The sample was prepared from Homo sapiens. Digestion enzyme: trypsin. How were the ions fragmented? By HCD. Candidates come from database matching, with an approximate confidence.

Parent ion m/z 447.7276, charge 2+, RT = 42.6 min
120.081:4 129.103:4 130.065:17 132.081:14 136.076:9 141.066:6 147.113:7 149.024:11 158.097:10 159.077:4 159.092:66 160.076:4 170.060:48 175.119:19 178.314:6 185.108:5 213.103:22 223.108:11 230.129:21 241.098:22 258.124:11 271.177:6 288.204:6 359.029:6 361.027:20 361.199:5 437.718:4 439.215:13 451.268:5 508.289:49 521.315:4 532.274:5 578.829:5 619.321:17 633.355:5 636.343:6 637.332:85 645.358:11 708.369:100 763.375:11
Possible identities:
- WAEGYLR [very high, 99%]
Elemental formula: C42H59N11O11
Precursor error: +1.2 ppm
From protein: Cadherin-related family member 2 (CDHR2, Q9BYE9)
Protein positions: 753-759
Protein's organism: Homo sapiens
Measured neutral mass: 893.441 Da
Cleavage: one end was not made by the enzyme
Stretches of unproven order: none
Fragment matches: 136.08 imm. Y; 159.09 imm. W; 175.12 y1; 230.13 a2; 258.12 b2; 271.18 y2-NH3; 288.20 y2; 439.22 precursor-NH3(2+); 451.27 y3; 508.29 y4; 619.32 y5-H2O; 637.33 y5; 708.37 y6